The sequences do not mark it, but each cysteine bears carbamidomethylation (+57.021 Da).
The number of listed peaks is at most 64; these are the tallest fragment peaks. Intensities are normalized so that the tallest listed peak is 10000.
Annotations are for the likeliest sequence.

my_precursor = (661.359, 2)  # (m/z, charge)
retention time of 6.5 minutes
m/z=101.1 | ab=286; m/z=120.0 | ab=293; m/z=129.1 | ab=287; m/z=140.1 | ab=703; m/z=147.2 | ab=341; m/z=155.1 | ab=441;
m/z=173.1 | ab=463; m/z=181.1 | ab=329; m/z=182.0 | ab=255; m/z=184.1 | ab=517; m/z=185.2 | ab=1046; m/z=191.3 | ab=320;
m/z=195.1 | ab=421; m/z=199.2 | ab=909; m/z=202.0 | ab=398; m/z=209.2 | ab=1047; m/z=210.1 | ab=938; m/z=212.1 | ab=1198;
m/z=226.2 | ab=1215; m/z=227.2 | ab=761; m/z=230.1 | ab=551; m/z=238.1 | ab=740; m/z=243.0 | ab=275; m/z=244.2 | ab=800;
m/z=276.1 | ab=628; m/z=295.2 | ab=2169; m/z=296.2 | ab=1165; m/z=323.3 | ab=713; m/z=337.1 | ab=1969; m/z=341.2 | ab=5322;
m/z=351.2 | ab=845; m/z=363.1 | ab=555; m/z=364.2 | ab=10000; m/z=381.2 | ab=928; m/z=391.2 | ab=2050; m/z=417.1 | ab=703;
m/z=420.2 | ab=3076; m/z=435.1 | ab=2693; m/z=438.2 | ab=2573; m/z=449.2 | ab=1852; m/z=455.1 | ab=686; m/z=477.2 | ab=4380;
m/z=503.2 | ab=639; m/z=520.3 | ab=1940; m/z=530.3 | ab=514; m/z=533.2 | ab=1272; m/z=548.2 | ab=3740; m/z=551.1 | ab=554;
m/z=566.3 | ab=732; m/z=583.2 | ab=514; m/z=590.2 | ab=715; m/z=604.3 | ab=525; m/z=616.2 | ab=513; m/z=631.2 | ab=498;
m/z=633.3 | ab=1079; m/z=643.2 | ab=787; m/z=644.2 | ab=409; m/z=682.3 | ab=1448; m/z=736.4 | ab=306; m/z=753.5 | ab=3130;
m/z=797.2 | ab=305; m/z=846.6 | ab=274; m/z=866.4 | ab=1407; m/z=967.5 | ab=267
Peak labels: 129.1 [y1-H2O]; 147.2 [y1]; 199.2 [a2]; 209.2 [b2-H2O]; 226.2 [y2-H2O]; 244.2 [y2]; 323.3 [y3-H2O]; 337.1 [b3-H2O]; 341.2 [y3]; 438.2 [b4-H2O or y4-NH3]; 455.1 [y4]; 548.2 [y10²⁺]; 551.1 [b5-H2O]; 566.3 [y5-NH3]; 583.2 [y5]; 682.3 [y6]; 736.4 [y7-NH3]; 753.5 [y7]; 866.4 [y8]; 967.5 [y9]
Proposed peptide: EPQTLAVQNPPK (99%)
PTMs: none
Calculated monoisotopic mass: 1320.7038 Da
Intensity explained: 36%
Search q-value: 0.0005
Precursor neutral mass: 1320.703 Da
Order taken from the database: E1-P2

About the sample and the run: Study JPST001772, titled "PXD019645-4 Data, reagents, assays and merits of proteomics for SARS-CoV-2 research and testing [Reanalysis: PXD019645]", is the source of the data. Peptides were generated by digestion with trypsin. The data come from Orbitrap Fusion Lumos. The fragment scans are low resolution (about ±0.5 m/z).